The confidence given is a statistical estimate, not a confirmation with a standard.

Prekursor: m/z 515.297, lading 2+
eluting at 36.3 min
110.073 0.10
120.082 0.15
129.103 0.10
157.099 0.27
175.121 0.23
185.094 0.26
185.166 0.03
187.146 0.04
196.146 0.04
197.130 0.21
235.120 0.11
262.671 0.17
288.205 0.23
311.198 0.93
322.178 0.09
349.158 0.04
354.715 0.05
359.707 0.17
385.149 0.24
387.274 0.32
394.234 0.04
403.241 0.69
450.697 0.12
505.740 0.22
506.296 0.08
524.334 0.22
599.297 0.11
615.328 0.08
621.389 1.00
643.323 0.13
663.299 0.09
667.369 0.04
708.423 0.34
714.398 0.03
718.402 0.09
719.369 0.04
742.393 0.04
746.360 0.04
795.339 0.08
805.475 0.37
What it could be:
1. [Gln->pyro-Glu]-QLPSPHVLR, 0.99
Intensity explained: 79%
Cleavages seen: 7 of 8
Protein match: Tubulin monoglycylase TTLL3 (TTLL3, Q9Y4R7)
Protein positions: 578-586
Taxon: Homo sapiens
Observed mass: 1028.579 Da
Residues the ladder does not order: Q1-L2
Fragment ions:
110.073 0.10 = imm H
120.082 0.15 = n/a
129.103 0.10 = n/a
157.099 0.27 = internal PS-28
175.121 0.23 = y1
185.094 0.26 = internal PS
185.166 0.03 = n/a
187.146 0.04 = n/a
196.146 0.04 = n/a
197.130 0.21 = a2
235.120 0.11 = internal PH
262.671 0.17 = y4^2
288.205 0.23 = y2
311.198 0.93 = y5^2
322.178 0.09 = b3
349.158 0.04 = n/a
354.715 0.05 = y6^2
359.707 0.17 = n/a
385.149 0.24 = n/a
387.274 0.32 = y3
394.234 0.04 = y7-18^2
403.241 0.69 = y7^2
450.697 0.12 = n/a
505.740 0.22 = n/a
506.296 0.08 = p-18^2
524.334 0.22 = y4
599.297 0.11 = n/a
615.328 0.08 = a6
621.389 1.00 = y5
643.323 0.13 = b6
663.299 0.09 = n/a
667.369 0.04 = n/a
708.423 0.34 = y6
714.398 0.03 = a7
718.402 0.09 = n/a
719.369 0.04 = n/a
742.393 0.04 = b7
746.360 0.04 = n/a
795.339 0.08 = n/a
805.475 0.37 = y7

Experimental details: In terms of species, the sample is from Homo sapiens. Ions fragmented via HCD.